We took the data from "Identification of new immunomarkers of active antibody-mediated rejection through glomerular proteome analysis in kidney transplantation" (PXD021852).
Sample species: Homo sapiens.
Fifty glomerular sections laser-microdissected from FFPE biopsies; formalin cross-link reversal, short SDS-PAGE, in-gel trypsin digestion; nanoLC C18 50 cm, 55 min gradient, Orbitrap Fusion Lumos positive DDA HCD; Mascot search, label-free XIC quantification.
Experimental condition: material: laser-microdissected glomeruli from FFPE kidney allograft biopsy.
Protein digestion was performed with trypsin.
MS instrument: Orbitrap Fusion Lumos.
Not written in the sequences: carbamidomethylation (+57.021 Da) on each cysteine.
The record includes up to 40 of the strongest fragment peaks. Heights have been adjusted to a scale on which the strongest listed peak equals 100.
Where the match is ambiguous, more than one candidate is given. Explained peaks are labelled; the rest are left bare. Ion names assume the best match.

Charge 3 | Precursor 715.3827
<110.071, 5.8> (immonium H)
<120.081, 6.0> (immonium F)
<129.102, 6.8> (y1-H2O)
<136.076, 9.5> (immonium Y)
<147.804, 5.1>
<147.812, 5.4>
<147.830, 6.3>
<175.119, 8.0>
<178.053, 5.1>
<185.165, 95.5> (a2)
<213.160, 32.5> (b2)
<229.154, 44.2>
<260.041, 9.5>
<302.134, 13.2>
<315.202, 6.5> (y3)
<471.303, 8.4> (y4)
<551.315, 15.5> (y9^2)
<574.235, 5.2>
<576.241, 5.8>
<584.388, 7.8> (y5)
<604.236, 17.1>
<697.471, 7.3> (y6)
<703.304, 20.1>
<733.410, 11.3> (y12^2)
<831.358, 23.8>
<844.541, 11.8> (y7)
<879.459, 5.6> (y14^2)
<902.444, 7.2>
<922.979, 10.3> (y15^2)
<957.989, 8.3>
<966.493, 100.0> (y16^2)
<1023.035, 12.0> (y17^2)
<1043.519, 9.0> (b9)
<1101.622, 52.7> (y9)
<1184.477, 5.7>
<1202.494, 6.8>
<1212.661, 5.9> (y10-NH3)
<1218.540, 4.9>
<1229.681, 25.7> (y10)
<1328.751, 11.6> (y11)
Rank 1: VISSYEHVQPCFIIRPAK - very high, 99%
PTMs: only the fixed ones | Elemental formula: C98H154N26O26S | Theoretical neutral mass: 2143.1248 Da | Mass error: +0.7 ppm | Explained intensity: 69% | Cleavages seen: 13 of 17 | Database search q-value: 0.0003 | Source protein: Keratin, type I cytoskeletal 39 (KRT39, Q6A163) | Protein positions: 473-490 | Protein's organism: Homo sapiens | Observed mass: 2143.126 Da